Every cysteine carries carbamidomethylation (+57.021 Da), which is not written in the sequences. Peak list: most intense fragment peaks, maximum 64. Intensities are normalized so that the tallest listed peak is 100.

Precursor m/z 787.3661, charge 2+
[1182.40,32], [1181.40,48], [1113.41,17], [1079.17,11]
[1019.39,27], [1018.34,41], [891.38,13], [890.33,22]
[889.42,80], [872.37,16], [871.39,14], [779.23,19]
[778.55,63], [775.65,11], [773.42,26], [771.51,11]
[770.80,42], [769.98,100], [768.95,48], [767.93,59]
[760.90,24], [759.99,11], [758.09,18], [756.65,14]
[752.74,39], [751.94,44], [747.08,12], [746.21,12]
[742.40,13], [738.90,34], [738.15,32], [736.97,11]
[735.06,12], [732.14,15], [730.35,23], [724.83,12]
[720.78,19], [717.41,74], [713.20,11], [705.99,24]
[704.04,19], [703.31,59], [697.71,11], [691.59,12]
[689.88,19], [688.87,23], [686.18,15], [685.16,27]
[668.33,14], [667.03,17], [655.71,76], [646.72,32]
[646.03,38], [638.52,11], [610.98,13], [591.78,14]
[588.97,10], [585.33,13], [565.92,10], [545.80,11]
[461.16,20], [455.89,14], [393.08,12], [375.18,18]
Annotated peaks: 375.18: b3-H2O+, 393.08: b3+, 461.16: y4+, 655.71: y10++, 667.03: b5-H2O+, 685.16: b5+, 686.18: b5+ isotope, 703.31: y6+, 705.99: y11++, 778.55: parent-H2O++, 871.39: b6+ or y7-H2O+, 872.37: y7-NH3+, 889.42: y7+, 890.33: y7+ isotope, 1018.34: y8+, 1019.39: y8+ isotope, 1113.41: b8+, 1181.40: y9+, 1182.40: y9+ isotope
Hits:
  YTQYEWNQNSIK: 99%
Calculated monoisotopic mass: 1572.7209 Da | Backbone bonds with an ion: 7 of 11 | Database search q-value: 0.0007 | Stretches of unproven order: N7-Q8, N9-K12

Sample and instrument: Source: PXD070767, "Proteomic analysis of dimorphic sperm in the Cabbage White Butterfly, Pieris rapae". Biological source: Pieris rapae rapae. Experimental condition: health: wild-caught adult male. The sample was digested using trypsin. Measured on Orbitrap Fusion Lumos (CID). Fragments were measured at unit resolution, so match them within 0.5 m/z.